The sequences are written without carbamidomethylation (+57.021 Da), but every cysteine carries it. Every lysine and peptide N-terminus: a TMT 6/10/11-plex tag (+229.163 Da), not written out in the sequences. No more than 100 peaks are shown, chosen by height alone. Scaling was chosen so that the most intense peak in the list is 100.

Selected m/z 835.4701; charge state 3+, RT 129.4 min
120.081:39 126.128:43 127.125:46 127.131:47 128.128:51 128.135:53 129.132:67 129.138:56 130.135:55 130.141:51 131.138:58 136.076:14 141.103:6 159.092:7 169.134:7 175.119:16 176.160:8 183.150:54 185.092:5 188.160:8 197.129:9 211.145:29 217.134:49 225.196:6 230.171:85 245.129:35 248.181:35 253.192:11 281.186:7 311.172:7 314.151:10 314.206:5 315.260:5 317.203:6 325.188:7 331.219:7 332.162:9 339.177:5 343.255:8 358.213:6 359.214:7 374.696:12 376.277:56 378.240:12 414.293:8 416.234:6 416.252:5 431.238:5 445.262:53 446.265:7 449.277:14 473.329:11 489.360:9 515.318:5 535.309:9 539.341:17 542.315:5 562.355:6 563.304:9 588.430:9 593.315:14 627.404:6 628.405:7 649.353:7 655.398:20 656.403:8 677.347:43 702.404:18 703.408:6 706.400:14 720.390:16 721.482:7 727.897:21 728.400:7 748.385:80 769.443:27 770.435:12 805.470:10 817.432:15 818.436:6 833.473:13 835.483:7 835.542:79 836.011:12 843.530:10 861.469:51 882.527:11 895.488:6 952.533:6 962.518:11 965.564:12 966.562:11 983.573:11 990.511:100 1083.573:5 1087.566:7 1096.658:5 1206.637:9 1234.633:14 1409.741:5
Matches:
* TNPLNITLPFSFIDYYK: 99%
PTMs: only the fixed ones | Formula: C115[13C]8H184N22[15N]2O31 | Calculated monoisotopic mass: 2503.3768 Da | Matched intensity: 49% | Cleavages seen: 12 of 16 | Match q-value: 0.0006 | Organism: Mus musculus | Measured neutral mass: 2503.388 Da | Order not shown by the fragments: P9-I13
Fragment ions: 120.081 immonium F, 126.128 reporter, 127.125 reporter, 127.131 reporter, 128.128 reporter, 128.135 reporter, 129.132 reporter, 129.138 reporter, 130.135 reporter, 130.141 reporter, 131.138 reporter, 136.076 immonium Y, 230.171 cleaved tag, 314.151 internal PFS-18, 325.188 internal NPL, 331.219 b1, 332.162 internal PFS, 358.213 internal LPF, 376.277 y1, 445.262 b2, 446.265 b2+i, 539.341 y2, 542.315 b3, 627.404 a4, 655.398 b4, 656.403 b4+i, 702.404 y3, 703.408 y3+i, 769.443 b5, 817.432 y4, 818.436 y4+i, 882.527 b6, 965.564 b7-18, 966.562 b7-18+i, 983.573 b7, 1096.658 b8

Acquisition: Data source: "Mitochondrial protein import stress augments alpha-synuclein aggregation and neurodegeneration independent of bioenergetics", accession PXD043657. organism=Mus musculus. Conditions of this sample: material: spinal cord, Triton X-100 insoluble fraction; extract: 0.5% Triton X-100 insoluble fraction. The digestion used trypsin. Acquired on Orbitrap Fusion Lumos.